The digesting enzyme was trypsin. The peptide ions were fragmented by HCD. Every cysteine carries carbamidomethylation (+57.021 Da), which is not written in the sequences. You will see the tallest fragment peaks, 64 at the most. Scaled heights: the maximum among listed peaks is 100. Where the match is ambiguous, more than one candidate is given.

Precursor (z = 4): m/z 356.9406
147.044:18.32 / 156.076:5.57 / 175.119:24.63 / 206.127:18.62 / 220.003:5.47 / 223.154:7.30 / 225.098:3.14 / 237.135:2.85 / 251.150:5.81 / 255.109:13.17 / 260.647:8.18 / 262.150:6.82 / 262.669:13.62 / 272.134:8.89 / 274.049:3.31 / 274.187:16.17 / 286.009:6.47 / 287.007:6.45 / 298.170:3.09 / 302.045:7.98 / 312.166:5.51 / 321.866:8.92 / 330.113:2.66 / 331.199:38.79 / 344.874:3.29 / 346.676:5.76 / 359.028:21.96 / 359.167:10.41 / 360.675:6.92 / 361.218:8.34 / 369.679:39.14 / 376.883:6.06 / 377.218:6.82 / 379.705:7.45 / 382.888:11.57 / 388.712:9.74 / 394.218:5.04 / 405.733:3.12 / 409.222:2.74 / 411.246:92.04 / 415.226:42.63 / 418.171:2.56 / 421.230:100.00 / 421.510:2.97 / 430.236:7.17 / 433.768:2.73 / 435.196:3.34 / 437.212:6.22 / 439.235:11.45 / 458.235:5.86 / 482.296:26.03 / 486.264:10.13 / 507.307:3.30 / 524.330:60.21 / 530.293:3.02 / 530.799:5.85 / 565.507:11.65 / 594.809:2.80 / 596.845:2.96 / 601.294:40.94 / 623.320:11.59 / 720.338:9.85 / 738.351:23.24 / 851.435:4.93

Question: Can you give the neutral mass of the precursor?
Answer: 1423.733 Da, from (m/z − 1.00728) × 4.

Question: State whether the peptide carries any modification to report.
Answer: Yes. The peptide carries the following: deamidation on N6.

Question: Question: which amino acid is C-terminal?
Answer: R, arginine.

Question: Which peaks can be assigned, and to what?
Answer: {"175.119": "y1", "206.127": "y3^2", "223.154": "int. HI-CO", "237.135": "int. HV", "251.150": "int. HI", "262.669": "y4^2", "272.134": "int. DR", "274.187": "y2", "331.199": "y5^2", "382.888": "y9^3", "388.712": "y6^2", "394.218": "y3-NH3", "411.246": "y3", "418.171": "b3-NH3", "421.230": "y10^3", "435.196": "b3", "439.235": "y7^2", "486.264": "int. DRIT", "507.307": "y4-NH3", "524.330": "y4"}

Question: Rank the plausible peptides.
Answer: YDRITN(+0.98)HIHVR
Est. probability: 99%

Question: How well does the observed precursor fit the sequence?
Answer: Calculated m/z: 356.9403; error: +0.9 ppm.